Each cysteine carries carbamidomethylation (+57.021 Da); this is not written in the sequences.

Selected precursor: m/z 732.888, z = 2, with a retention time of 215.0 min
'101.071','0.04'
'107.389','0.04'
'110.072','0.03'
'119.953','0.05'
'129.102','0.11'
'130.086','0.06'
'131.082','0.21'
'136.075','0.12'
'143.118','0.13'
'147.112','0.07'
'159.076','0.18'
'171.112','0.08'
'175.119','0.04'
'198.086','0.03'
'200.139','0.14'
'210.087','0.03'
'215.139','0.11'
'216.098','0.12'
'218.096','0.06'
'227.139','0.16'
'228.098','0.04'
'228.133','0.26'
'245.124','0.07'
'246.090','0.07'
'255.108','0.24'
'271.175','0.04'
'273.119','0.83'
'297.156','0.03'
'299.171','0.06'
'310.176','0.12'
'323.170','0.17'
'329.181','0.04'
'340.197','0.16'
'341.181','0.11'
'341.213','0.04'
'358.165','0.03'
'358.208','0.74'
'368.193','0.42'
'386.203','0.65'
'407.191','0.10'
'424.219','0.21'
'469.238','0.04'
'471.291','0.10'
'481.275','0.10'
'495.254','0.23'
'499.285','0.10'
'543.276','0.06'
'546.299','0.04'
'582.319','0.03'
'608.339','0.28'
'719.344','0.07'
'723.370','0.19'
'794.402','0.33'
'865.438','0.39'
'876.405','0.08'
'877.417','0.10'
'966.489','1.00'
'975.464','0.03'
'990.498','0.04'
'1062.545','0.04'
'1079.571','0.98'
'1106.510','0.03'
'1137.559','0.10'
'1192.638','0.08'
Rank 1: SAGGIITAADLANYK
Assignment confidence: 0.99
Mods: none
Chemical formula: C64H105N17O22
Calculated mass: 1463.7620 Da
Cleavages seen: 13 of 14
Protein: Gamma-glutamyltransferase (TRIADDRAFT_59244, B3S594)
Precursor neutral mass: 1463.761 Da
Stretches of unproven order: S1-A2
Peak identities:
y1-H2O: 129.102
y1-NH3: 130.086
a2: 131.082
imm. Y: 136.075
GI-CO internal: 143.118
y1: 147.112
b2: 159.076
GI internal: 171.112
b3-H2O: 198.086
IT internal: 215.139
b3: 216.098
GGI internal: 228.133
a4: 245.124
b4-H2O: 255.108
b4: 273.119
LAN internal: 299.171
y2: 310.176
a5: 358.208
b5-H2O: 368.193
b5: 386.203
y3-NH3: 407.191
y3: 424.219
a6: 471.291
b6-H2O: 481.275
y4: 495.254
b6: 499.285
b7-H2O: 582.319
y5: 608.339
y6: 723.370
y7: 794.402
y8: 865.438
y9: 966.489
y10-NH3: 1062.545
y10: 1079.571

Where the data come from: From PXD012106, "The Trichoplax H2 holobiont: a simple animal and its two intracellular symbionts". The specimen is from Trichoplax sp. H2. Sample conditions: material: whole animals. The digesting enzyme was trypsin. The peptide ions were fragmented by HCD; the mass spectrometer was Q Exactive.